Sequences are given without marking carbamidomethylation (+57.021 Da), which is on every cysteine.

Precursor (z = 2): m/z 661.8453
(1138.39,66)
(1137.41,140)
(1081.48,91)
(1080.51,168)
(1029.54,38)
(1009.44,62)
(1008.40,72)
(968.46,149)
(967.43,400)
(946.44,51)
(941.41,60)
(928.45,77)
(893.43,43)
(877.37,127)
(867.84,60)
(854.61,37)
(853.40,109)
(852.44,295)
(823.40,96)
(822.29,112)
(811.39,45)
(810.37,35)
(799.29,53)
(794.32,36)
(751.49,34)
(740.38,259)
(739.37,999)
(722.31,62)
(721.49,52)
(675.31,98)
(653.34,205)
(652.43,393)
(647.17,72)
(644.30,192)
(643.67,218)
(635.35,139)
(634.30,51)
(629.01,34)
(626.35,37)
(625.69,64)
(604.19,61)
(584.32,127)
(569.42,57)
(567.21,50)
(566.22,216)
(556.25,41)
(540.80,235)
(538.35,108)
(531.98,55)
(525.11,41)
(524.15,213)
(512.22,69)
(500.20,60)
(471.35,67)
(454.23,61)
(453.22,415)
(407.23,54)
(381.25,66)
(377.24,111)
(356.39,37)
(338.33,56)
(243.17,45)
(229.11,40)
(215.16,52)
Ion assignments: 215.16: a2; 243.17: b2; 338.33: b3-H2O; 377.24: y3; 453.22: b4-H2O; 471.35: b4; 524.15: y4; 525.11: y4 M+1; 540.80: y9 2+; 566.22: b5-H2O; 567.21: b5-H2O M+1; 584.32: b5; 634.30: y5-H2O; 635.35: y5-NH3; 652.43: y5; 722.31: y6-NH3; 739.37: y6; 740.38: y6 M+1; 799.29: b7; 852.44: y7; 853.40: y7 M+1; 928.45: b8-H2O; 946.44: b8; 967.43: y8; 968.46: y8 M+1; 1029.54: b9-H2O; 1080.51: y9; 1081.48: y9 M+1
Ranking: {"ELLDLSQFTEK": "almost certain"}
Theoretical neutral mass: 1321.6765 Da | Intensity explained: 65% | Bond coverage: 7 of 10 | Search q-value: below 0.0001 | Neutral mass: 1321.676 Da

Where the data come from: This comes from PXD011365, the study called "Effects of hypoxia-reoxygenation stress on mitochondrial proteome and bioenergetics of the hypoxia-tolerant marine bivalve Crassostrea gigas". This sample is of Magallana gigas origin. Recorded for this sample: material: gill mitochondria; extract: phosphoprotein-enriched mitochondrial proteins. Digestion enzyme: trypsin. Fragments were measured at unit resolution, so match them within 0.5 m/z.